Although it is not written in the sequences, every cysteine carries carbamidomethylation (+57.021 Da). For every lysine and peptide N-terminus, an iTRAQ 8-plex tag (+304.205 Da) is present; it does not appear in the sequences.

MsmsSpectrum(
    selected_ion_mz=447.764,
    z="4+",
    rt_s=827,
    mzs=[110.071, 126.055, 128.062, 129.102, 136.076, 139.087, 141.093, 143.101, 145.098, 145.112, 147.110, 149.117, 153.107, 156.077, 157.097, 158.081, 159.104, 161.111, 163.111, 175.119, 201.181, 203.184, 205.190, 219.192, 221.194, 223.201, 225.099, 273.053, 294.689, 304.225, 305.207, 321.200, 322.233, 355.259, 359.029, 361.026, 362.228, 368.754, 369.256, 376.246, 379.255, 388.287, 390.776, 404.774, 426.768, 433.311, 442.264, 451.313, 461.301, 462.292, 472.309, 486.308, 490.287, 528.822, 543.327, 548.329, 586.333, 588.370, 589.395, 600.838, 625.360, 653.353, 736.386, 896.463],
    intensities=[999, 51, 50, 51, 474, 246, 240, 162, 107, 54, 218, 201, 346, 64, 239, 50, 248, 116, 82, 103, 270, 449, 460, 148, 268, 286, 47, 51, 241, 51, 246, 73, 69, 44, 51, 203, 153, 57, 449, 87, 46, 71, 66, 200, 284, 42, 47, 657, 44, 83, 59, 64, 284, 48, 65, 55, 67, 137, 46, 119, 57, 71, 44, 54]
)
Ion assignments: 110.071 is H immonium; 451.313 is y1+; 136.076 is Y immonium; 369.256 is b1++; 305.207 is cleaved tag; 294.689 is y2++; 404.774 is b2++; 588.370 is y2+; 600.838 is b5++; 543.327 is b4++; 486.308 is b3++
Interpretation: KAYNDHK
Match probability: 99%
Elemental formula: C59[13C]21H130N21[15N]3O21 | Theoretical neutral mass: 1787.0458 Da | Explained intensity: 35% | Cleavages seen: 6 of 6 | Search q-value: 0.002

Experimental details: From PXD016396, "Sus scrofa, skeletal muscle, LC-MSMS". Sample species: Sus scrofa domesticus. The proteins were cleaved with trypsin. Recorded with HCD fragmentation (instrument: Orbitrap Fusion).